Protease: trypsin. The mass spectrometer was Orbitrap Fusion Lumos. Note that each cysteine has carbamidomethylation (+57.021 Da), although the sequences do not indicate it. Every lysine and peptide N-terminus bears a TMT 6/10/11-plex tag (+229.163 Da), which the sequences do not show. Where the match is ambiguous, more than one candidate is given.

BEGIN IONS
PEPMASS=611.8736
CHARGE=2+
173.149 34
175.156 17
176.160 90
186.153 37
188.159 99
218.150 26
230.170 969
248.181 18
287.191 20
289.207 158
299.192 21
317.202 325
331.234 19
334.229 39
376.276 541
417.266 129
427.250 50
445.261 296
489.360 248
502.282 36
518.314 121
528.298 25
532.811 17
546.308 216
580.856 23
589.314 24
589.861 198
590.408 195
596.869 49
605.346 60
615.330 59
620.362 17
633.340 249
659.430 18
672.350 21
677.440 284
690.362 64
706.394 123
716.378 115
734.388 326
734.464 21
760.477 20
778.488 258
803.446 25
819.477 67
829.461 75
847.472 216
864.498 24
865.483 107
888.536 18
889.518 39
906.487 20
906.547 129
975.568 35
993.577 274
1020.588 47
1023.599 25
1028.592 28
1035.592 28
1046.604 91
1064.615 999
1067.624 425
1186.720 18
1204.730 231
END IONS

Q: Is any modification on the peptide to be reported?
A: The answer is no.

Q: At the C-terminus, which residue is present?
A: Lysine [K].

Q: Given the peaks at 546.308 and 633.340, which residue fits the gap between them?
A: Gap 87.032: serine (S), residue mass 87.032.

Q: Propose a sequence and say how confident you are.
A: SQTSTLK - almost certain

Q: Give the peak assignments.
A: 376.276 [y1], 489.360 [y2], 590.408 [y3], 677.440 [y4], 778.488 [y5], 906.547 [y6], 317.202 [b1], 445.261 [b2], 546.308 [b3], 633.340 [b4], 734.388 [b5], 847.472 [b6], 659.430 [y4-H2O], 760.477 [y5-H2O], 888.536 [y6-H2O], 889.518 [y6-NH3], 427.250 [b2-H2O], 528.298 [b3-H2O], 615.330 [b4-H2O], 716.378 [b5-H2O], 829.461 [b6-H2O], 289.207 [a1], 417.266 [a2], 518.314 [a3], 605.346 [a4], 706.394 [a5], 819.477 [a6], 230.170 [tag ion]

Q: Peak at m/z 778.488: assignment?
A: m/z 778.488 represents y5, namely the last 5 residues (TSTLK), charge 1+.

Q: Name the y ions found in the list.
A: y1, y2, y3, y4, y5 and y6.

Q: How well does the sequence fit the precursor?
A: Compared with the calculated m/z (611.8740), the error amounts to -0.7 ppm.